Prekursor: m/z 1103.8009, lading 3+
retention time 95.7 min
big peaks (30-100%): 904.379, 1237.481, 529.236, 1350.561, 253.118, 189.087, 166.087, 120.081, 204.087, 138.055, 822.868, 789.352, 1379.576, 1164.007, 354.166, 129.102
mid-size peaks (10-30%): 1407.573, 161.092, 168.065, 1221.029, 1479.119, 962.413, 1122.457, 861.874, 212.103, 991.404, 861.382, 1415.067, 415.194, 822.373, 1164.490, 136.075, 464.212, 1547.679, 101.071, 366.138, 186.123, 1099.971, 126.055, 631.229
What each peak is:
101.071: Imm-Q
120.081: Imm-F
136.075: Imm-Y
161.092: TS-CO internal
166.087: y1
186.123: GK internal
189.087: TS internal
212.103: NP internal
253.118: y2
354.166: y3
415.194: b3
464.212: y4-H2O
529.236: b4
789.352: b6
861.382: b15++
904.379: b7
991.404: b8
1122.457: b9
1237.481: b10
1350.561: b11
1407.573: b12
Top hit: REENPYDSMDIGKGESNAGFQNSDDAQTSF, highly likely
Molecular formula: C136H201N39O56S; Theoretical neutral mass: 3308.3800 Da; Error: +0.3 ppm; Matched intensity: 63%; Backbone bonds with an ion: 13 of 29; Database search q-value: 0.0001; Protein match: Angiotensin-converting enzyme 2 (Ace2, Q8R0I0); Location: 776-805; Organism: Mus musculus

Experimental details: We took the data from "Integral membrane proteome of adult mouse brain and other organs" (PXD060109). Sample organism: Mus musculus. Conditions of this sample: genotype: wild type; material: kidney; extract: integral membrane fraction (carbonate-extracted); time: adult. Peptides were produced with trypsin as the protease.